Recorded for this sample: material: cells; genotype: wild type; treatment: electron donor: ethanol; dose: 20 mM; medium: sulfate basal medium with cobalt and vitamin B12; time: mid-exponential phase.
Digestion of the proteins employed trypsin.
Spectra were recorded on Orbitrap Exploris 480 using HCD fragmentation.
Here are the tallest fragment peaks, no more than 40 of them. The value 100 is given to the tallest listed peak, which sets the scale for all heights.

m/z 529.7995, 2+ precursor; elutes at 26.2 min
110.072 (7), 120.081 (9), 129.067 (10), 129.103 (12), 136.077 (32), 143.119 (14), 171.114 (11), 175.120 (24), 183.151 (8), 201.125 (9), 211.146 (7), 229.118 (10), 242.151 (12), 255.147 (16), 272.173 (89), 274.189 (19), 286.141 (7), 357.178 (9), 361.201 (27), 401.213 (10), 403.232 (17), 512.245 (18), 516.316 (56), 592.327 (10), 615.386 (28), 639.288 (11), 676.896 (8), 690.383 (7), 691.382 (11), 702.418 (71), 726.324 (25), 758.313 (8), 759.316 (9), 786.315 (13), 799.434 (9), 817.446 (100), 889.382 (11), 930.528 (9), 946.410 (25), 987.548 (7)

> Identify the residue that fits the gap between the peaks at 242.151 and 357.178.
The spacing comes out at 115.027. That corresponds to aspartate (D), residue mass 115.027.

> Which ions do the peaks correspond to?
y1+ +R (175.120); y2+ +V (274.189); y3+ +E (403.232); y4+ +I (516.316); y5+ +V (615.386); y6+ +S (702.418); y7+ +D (817.446); y8+ +L (930.528); y9+ +G (987.548); b2+ +AG (129.067); b3+ +L (242.151); b4+ +D (357.178); y7-H2O+ (799.434); int. LD-CO (201.125); int. LD (229.118); int. GLD (286.141)

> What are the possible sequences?
AGLDSVIEVR [confident, 99%]
Likely co-fragmented peptide: LGYSYDWR [z=2] - b2+ (171.114); y2+ (361.201); y4+ (639.288); y5+ (726.324); y6+ (889.382); y7+ (946.410)